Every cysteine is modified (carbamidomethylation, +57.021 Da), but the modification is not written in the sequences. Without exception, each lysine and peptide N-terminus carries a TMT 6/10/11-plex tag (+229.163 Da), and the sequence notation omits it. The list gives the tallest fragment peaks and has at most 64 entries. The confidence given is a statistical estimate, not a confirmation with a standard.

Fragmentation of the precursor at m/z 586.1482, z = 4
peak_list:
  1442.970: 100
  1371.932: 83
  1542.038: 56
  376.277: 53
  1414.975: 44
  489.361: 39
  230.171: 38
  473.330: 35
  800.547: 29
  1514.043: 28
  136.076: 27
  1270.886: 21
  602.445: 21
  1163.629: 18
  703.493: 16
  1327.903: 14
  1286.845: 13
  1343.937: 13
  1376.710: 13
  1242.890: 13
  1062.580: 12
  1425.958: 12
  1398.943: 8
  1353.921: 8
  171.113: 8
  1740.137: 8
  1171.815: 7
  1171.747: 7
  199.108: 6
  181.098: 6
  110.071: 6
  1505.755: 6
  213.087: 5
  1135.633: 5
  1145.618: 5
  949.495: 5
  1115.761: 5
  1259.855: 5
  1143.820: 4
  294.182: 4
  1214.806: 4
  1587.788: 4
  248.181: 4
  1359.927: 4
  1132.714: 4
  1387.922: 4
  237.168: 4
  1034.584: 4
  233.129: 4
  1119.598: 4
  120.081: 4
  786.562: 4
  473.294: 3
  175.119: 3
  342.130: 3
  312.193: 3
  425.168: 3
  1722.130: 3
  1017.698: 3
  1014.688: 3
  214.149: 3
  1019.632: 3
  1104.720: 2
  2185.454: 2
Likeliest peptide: KNLKVTAVPTLLK (near certain, 99%)
Elemental formula: C98[13C]16H201N21[15N]4O25; Calculated monoisotopic mass: 2340.5644 Da; Precursor error: -0.3 ppm; Precursor neutral mass: 2340.564 Da
Matched peaks: 171.113 -> int. AV; 181.098 -> int. PT-H2O; 199.108 -> int. PT; 230.171 -> cleaved tag; 294.182 -> int. PTL-H2O; 312.193 -> int. PTL; 376.277 -> y1+; 489.361 -> y2+; 602.445 -> y3+; 703.493 -> y4+; 786.562 -> a3+; 800.547 -> y5+; 1143.820 -> a4+; 1171.815 -> b4+; 1242.890 -> a5+; 1270.886 -> b5+; 1343.937 -> a6+; 1353.921 -> b6-H2O+; 1371.932 -> b6+; 1414.975 -> a7+; 1442.970 -> b7+; 1514.043 -> a8+; 1542.038 -> b8+; 1722.130 -> b10-H2O+; 1740.137 -> b10+

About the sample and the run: The origin of the sample is Homo sapiens. Sample conditions: strain: iPSC line with NKX2-1 GFP and SFTPC tdTomato reporters; material: iPSC-derived alveolar epithelial type 2 cells; genotype: doxycycline-inducible KRAS G12D in AAVS1; extract: whole proteome; tmt mix: doxycycline vs vehicle. The peptides result from digestion with trypsin. Acquisition instrument: Q Exactive HF-X. The software merged each recognised isotope cluster into one peak at charge 1.